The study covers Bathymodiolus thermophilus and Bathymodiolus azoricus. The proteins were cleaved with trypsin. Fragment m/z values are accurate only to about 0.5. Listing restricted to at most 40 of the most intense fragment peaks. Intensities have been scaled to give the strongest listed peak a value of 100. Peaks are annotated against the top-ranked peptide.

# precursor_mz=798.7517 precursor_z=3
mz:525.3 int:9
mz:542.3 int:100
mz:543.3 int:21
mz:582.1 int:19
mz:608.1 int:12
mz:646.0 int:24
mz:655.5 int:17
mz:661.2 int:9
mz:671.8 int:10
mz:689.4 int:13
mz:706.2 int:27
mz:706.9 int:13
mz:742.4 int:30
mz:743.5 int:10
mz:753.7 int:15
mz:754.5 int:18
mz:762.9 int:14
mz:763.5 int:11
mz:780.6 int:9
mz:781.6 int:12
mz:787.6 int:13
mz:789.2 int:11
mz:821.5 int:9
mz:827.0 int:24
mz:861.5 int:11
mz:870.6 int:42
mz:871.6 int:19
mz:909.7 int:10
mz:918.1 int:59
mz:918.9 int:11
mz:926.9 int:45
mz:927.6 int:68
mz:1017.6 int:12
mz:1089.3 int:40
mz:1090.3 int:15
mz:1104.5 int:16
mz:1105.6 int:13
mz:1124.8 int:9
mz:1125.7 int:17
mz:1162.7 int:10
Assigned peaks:
- b10²⁺ or y5-NH3, 525.3
- y5, 542.3
- y5+i, 543.3
- b11²⁺, 582.1
- b12²⁺, 646.0
- y6, 655.5
- b13²⁺, 689.4
- y7, 742.4
- y7+i, 743.5
- b14²⁺, 762.9
- y15²⁺, 821.5
- b15²⁺, 827.0
- b16-H2O²⁺, 861.5
- y8, 870.6
- y8+i, 871.6
- b17-H2O²⁺, 918.1
- b17²⁺, 926.9
- y9, 1017.6
- b20²⁺, 1089.3
- y10, 1104.5
- y10+i, 1105.6
- b21²⁺, 1124.8
- b11, 1162.7
Suggested sequence: GISEHQTPQAIQSFQSIPQVAK
Conf.: 99%
Modified residues: none
Theoretical neutral mass: 2393.2339 Da
Order not shown by the fragments: G1-T7, P8-I11, P18-V20